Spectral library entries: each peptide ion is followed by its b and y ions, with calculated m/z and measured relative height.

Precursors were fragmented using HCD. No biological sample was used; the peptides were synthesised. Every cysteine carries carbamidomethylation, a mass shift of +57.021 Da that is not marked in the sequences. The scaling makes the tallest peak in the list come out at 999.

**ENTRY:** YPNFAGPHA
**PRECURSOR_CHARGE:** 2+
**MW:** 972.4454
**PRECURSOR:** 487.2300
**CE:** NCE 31
|m/z|relative abundance|Ion|
|---|---|---|
|227.114|250|y2|
|261.123|200|b2|
|324.167|280|y3|
|375.166|60|b3|
|381.188|480|y4|
|405.698|999|y8^2|
|452.225|519|y5|
|599.294|599|y6|
|650.293|100|b6|
|713.337|829|y7|
|747.346|320|b7|
|810.389|470|y8|

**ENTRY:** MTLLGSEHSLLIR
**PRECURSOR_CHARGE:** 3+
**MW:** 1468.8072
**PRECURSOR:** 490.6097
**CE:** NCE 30
|m/z|relative abundance|Ion|
|---|---|---|
|175.119|180|y1|
|233.095|180|b2|
|288.203|70|y2|
|346.180|50|b3|
|369.735|190|y6^2|
|401.287|90|y3|
|477.772|120|y8^2|
|506.283|749|y9^2|
|514.371|100|y4|
|562.825|999|y10^2|
|601.403|320|y5|
|619.367|559|y11^2|
|669.891|350|y12^2|
|738.462|220|y6|
|954.537|60|y8|
|1011.558|330|y9|
|1124.642|100|y10|

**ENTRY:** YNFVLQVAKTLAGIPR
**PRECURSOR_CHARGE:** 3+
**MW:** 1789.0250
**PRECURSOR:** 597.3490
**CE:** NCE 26
|m/z|relative abundance|Ion|
|---|---|---|
|272.172|50|y2|
|278.114|450|b2|
|385.256|20|y3|
|425.182|150|b3|
|428.274|30|y8^2|
|442.277|250|y4|
|463.793|30|y9^2|
|513.314|470|y5|
|524.250|40|b4|
|577.356|140|y11^2|
|582.824|50|b10^2|
|626.398|70|y6|
|633.898|599|y12^2|
|637.334|20|b5|
|683.432|440|y13^2|
|727.446|100|y7|
|756.967|999|y14^2|
|765.393|10|b6|
|813.988|290|y15^2|
|855.541|40|y8|
|926.578|60|y9|
|935.499|10|b8|
|1025.647|30|y10|
|1164.641|40|b10|

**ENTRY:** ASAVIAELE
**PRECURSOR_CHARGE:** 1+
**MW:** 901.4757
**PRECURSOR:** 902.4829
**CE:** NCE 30
|m/z|relative abundance|Ion|
|---|---|---|
|148.060|70|y1|
|159.076|40|b2|
|230.114|200|b3|
|261.145|180|y2|
|329.182|999|b4|
|442.266|340|b5|
|461.224|40|y4|
|513.303|230|b6|
|574.308|50|y5|
|642.346|250|b7|

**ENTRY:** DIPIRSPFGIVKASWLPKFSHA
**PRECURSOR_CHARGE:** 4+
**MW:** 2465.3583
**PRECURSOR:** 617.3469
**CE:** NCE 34
|m/z|relative abundance|Ion|
|---|---|---|
|197.108|10|y5^3|
|227.114|350|y2|
|229.118|430|b2|
|314.146|210|y3|
|326.171|30|b3|
|343.685|519|y6^2|
|400.227|40|y7^2|
|424.568|40|y11^3|
|457.591|80|y12^3|
|461.214|210|y4|
|492.269|10|b9^2|
|493.266|20|y8^2|
|495.286|20|y13^3|
|514.293|40|y14^3|
|536.782|50|y9^2|
|572.301|210|y10^2|
|589.309|120|y5|
|595.356|20|b5|
|595.666|10|y16^3|
|636.348|270|y11^2|
|662.393|20|b12^2|
|676.711|20|y18^3|
|682.388|40|b6|
|685.883|130|y12^2|
|686.362|879|y6|
|697.911|30|b13^2|
|714.405|50|y19^3|
|718.414|30|b19^3|
|741.427|100|b14^2|
|742.425|50|y13^2|
|746.756|759|y20^3|
|747.424|999|b20^3|
|770.935|50|y14^2|
|799.446|130|y7|
|834.467|10|b15^2|
|926.509|20|b8|
|983.531|70|b9|
|985.525|70|y8|
|1072.557|80|y9|
|1143.595|60|y10|

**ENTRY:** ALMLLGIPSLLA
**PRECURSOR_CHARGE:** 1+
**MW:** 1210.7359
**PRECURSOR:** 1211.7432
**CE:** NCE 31
|m/z|relative abundance|Ion|
|---|---|---|
|185.128|110|b2|
|203.139|30|y2|
|316.169|460|b3|
|316.223|40|y3|
|403.255|20|y4|
|429.253|410|b4|
|500.308|759|y5|
|542.337|130|b5|
|599.359|999|b6|
|712.443|110|b7|
|809.495|20|b8|
|896.527|20|b9|

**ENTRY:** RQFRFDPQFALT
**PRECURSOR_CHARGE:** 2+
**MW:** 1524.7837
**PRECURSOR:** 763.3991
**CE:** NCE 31
|m/z|relative abundance|Ion|
|---|---|---|
|233.150|69|y2|
|425.720|999|b6^2|
|538.275|69|b8^2|
|588.336|69|b4|
|611.809|103|b9^2|
|647.328|276|b10^2|
|676.366|379|y6|
|703.870|207|b11^2|
|791.393|34|y7|
|850.432|827|b6|

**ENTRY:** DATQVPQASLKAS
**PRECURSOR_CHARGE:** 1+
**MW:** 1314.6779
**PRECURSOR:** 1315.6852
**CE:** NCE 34
|m/z|relative abundance|Ion|
|---|---|---|
|187.071|70|b2|
|288.119|90|b3|
|305.182|80|y3|
|416.178|290|b4|
|418.266|30|y4|
|505.298|70|y5|
|515.246|270|b5|
|576.335|90|y6|
|612.299|30|b6|
|704.394|10|y7|
|740.357|20|b7|
|801.446|999|y8|
|811.394|70|b8|
|898.427|40|b9|
|900.515|70|y9|
|1028.573|10|y10|
|1129.621|10|y11|
|1200.658|20|y12|
|1210.643|90|b12|

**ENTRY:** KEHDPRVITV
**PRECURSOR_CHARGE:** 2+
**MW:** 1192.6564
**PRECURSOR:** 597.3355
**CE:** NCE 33
|m/z|relative abundance|Ion|
|---|---|---|
|110.071|40|imm(H)|
|118.086|20|y1|
|219.134|50|y2|
|258.145|40|b2|
|382.196|10|b6^2|
|395.204|30|b3|
|468.767|210|y8^2|
|488.272|40|b8^2|
|510.231|210|b4|
|533.288|20|y9^2|
|538.796|30|b9^2|
|684.440|999|y6|
|799.467|60|y7|
|936.526|80|y8|
|975.537|20|b8|
|1065.569|60|y9|

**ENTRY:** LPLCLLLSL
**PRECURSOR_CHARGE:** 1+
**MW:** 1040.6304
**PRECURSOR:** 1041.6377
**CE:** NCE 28
|m/z|relative abundance|Ion|
|---|---|---|
|211.144|100|b2|
|484.259|529|b4|
|597.343|979|b5|
|710.427|999|b6|
|823.511|490|b7|
|910.543|240|b8|
|928.554|160|y8|

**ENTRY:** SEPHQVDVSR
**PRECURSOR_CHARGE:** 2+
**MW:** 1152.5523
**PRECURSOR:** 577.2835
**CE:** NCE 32
|m/z|relative abundance|Ion|
|---|---|---|
|175.119|70|y1|
|217.082|100|b2|
|262.151|50|y2|
|361.219|120|y3|
|420.720|450|y7^2|
|451.194|30|b4|
|469.246|999|y8^2|
|476.246|70|y4|
|575.315|220|y5|
|579.252|60|b5|
|703.373|450|y6|
|793.348|50|b7|
|840.432|150|y7|
|937.485|240|y8|

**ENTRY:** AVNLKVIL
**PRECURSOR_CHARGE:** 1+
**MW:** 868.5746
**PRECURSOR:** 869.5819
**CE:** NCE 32
|m/z|relative abundance|Ion|
|---|---|---|
|171.113|100|b2|
|285.156|999|b3|
|398.240|509|b4|
|472.349|130|y4|
|526.335|250|b5|
|625.403|839|b6|
|738.487|260|b7|

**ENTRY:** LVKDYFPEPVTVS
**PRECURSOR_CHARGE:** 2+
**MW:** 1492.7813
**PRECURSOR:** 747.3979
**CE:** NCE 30
|m/z|relative abundance|Ion|
|---|---|---|
|106.050|24|y1|
|205.118|463|y2|
|213.160|231|b2|
|306.166|195|y3|
|432.237|73|b7^2|
|456.282|171|b4|
|496.758|97|b8^2|
|502.287|609|y5|
|545.284|244|b9^2|
|619.345|292|b5|
|631.330|110|y6|
|645.342|73|b11^2|
|728.383|244|y7|
|766.413|999|b6|
|863.466|61|b7|
|875.451|146|y8|
|992.509|914|b8|
|1188.630|329|b10|
|1281.636|110|y11|
|1289.678|183|b11|

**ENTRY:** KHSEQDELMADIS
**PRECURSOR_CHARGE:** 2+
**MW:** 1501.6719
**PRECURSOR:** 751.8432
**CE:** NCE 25
|m/z|relative abundance|Ion|
|---|---|---|
|219.134|50|y2|
|266.161|30|b2|
|334.161|10|y3|
|405.198|10|y4|
|484.228|90|b8^2|
|536.238|20|y5|
|549.748|130|b9^2|
|585.266|120|b10^2|
|642.780|999|b11^2|
|699.322|220|b12^2|
|725.321|30|b6|
|854.364|50|b7|
|967.448|140|b8|
|1098.488|80|b9|
|1169.526|50|b10|
|1284.552|150|b11|